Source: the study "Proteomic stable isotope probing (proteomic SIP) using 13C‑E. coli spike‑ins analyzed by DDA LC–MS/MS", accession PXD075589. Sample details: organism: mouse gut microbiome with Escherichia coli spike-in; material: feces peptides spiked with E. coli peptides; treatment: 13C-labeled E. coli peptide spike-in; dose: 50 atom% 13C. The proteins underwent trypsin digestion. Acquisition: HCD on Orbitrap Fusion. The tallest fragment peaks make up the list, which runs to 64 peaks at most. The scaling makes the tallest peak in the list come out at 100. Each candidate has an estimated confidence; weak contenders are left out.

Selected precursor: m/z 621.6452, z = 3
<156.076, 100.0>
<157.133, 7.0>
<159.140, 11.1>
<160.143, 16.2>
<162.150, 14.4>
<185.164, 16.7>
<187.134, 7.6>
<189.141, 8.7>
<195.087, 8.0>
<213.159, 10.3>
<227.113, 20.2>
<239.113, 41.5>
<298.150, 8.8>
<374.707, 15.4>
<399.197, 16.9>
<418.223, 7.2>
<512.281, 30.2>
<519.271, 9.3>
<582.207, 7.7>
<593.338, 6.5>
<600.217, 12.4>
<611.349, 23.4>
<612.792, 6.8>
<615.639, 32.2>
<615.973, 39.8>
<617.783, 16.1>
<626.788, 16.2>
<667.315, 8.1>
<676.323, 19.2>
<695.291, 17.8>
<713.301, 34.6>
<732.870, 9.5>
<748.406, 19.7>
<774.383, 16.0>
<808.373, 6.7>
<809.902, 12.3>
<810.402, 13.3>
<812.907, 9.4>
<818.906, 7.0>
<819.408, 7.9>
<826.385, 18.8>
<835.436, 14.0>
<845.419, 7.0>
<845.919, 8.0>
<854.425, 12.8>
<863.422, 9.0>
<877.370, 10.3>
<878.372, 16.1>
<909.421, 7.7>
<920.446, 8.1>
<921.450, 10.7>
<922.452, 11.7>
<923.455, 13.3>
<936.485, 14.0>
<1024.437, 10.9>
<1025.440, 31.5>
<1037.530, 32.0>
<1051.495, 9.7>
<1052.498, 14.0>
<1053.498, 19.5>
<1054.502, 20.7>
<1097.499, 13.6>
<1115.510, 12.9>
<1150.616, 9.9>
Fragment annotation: 156.076 -> y1 +H, 227.113 -> y2 +A, 298.150 -> y3 +A, 399.197 -> y4 +T, 512.281 -> y5 +L, 611.349 -> y6 +V, 748.406 -> y7 +H, 374.707 -> y7++, 835.436 -> y8 +S, 418.223 -> y8++, 936.485 -> y9 +T, 1037.530 -> y10 +T, 519.271 -> y10++, 1150.616 -> y11 +I, 812.907 -> y16++, 863.422 -> y17++ +T, 239.113 -> b2 +HT, 600.217 -> b6, 713.301 -> b7 +L, 826.385 -> b8 +I, 1115.510 -> b11 +TTS, 626.788 -> b12++ +H, 676.323 -> b13++ +V, 732.870 -> b14++ +L, 818.906 -> b16++ +TA, 854.425 -> b17++ +A, 593.338 -> y6-H2O, 582.207 -> b6-H2O, 695.291 -> b7-H2O, 808.373 -> b8-H2O, 909.421 -> b9-H2O, 1097.499 -> b11-H2O, 617.783 -> b12-H2O++, 667.315 -> b13-H2O++, 774.383 -> b15-H2O++, 809.902 -> b16-H2O++, 845.419 -> b17-H2O++, 615.639 -> prec-H2O+++, 185.164 -> int(VL-CO), 213.159 -> int(VL), 615.973 -> prec-H2O+++ iso1, 810.402 -> b16-H2O++ iso1, 819.408 -> b16++ iso1, 845.919 -> b17-H2O++ iso1
Proposed sequence: HTC(cam)GGSLITTSHVLTAAH
Match confidence: 0.99
Modifications: carbamidomethylation on C3
Molecular formula: C78H127N25O26S
Cleavages seen: 14 of 17
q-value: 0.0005
Observed mass: 1861.914 Da
Specificity: one end was not made by the enzyme